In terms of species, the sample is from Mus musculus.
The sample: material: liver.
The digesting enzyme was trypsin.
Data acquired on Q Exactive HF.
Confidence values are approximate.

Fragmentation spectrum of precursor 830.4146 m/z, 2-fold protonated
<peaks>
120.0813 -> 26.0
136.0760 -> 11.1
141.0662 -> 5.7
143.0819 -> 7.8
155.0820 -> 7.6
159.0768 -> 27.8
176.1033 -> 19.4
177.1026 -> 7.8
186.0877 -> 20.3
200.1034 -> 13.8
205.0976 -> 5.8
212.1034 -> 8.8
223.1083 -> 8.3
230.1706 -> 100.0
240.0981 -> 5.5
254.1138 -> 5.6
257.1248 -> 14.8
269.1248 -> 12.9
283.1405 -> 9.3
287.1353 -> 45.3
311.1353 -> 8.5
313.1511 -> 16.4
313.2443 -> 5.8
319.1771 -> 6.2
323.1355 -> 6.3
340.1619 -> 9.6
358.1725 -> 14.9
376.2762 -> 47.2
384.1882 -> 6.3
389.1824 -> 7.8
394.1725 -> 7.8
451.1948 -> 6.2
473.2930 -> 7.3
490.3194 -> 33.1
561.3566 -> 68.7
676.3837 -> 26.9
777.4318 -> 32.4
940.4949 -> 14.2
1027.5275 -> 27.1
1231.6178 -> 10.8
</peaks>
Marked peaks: 120.0813 (F immonium) | 136.0760 (Y immonium) | 141.0662 (b2-H2O) | 143.0819 (AA internal) | 159.0768 (b2) | 177.1026 (GF-CO internal) | 186.0877 (GQ internal) | 200.1034 (QA internal) | 205.0976 (GF internal) | 230.1706 (intact tag) | 257.1248 (GQA internal) | 269.1248 (b3-H2O) | 287.1353 (b3) | 340.1619 (b4-H2O) | 358.1725 (b4) | 376.2762 (y1) | 473.2930 (y2-NH3) | 490.3194 (y2) | 561.3566 (y3) | 676.3837 (y4) | 777.4318 (y5) | 940.4949 (y6) | 1027.5275 (y7) | 1231.6178 (y9)
Peptide: TGQAAGFSYTDANK[TMT6plex] [high, 99%]
PTMs: a TMT 6/10/11-plex tag on K14 | Molecular formula: C69[13C]4H111N18[15N]O25 | Bonds covered: 11 of 13 | Protein match: Cytochrome c, somatic (Cycs, P62897) | Location: 41-54 | Order taken from the database: T1-G2, G6-F7